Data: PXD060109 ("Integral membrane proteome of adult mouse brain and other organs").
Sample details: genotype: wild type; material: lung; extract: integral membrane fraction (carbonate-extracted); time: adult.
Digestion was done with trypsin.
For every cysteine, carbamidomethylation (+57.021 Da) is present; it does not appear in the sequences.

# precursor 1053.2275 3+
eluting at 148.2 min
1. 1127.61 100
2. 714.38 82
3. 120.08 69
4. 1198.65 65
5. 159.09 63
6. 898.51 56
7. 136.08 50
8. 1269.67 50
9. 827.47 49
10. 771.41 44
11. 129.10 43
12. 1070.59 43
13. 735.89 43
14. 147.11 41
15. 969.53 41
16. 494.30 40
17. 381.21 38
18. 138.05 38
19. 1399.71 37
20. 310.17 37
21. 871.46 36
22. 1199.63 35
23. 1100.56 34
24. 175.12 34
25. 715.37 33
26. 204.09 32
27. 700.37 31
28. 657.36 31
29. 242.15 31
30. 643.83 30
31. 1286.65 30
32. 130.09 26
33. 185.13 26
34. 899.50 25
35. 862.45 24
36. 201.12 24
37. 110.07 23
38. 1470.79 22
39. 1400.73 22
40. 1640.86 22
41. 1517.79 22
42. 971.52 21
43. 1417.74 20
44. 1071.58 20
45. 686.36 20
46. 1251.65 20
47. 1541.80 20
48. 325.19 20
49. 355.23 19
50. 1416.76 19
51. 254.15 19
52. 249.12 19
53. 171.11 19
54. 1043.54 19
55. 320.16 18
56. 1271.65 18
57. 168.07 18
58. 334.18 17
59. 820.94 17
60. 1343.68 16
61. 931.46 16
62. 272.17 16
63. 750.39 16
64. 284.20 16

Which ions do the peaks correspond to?
  120.08 imm F
  129.10 y1-18
  130.09 y1-17
  136.08 imm Y
  147.11 y1
  159.09 imm W
  171.11 b2
  185.13 int IA
  201.12 int LS
  242.15 int AAV
  249.12 int TF
  310.17 y2
  320.16 int TFA
  334.18 int LGY
  355.23 int IAAV
  381.21 y3
  494.30 y4
  643.83 b12(2+)
  657.36 y5
  700.37 b13(2+)
  714.38 y6
  735.89 b14(2+)
  750.39 y15-18(2+)
  771.41 b15(2+)
  820.94 b16(2+)
  827.47 y7
  862.45 b17-18(2+)
  871.46 b17(2+)
  898.51 y8
  969.53 y9
  971.52 b10
  1070.59 y10
  1100.56 b11
  1127.61 y11
  1198.65 y12
  1269.67 y13
  1286.65 b12
  1399.71 b13
  1416.76 y14
  1470.79 b14
  1517.79 y15
  1541.80 b15
  1640.86 b16

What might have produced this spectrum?
GLSSNSAVRVEWIAAVTFAAGTAALGYLAYK [very strong, 99%]

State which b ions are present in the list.
b2, b10, b11, b12, b13, b14, b15, b16 and b17.

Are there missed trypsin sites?
Yes, 1: after R9.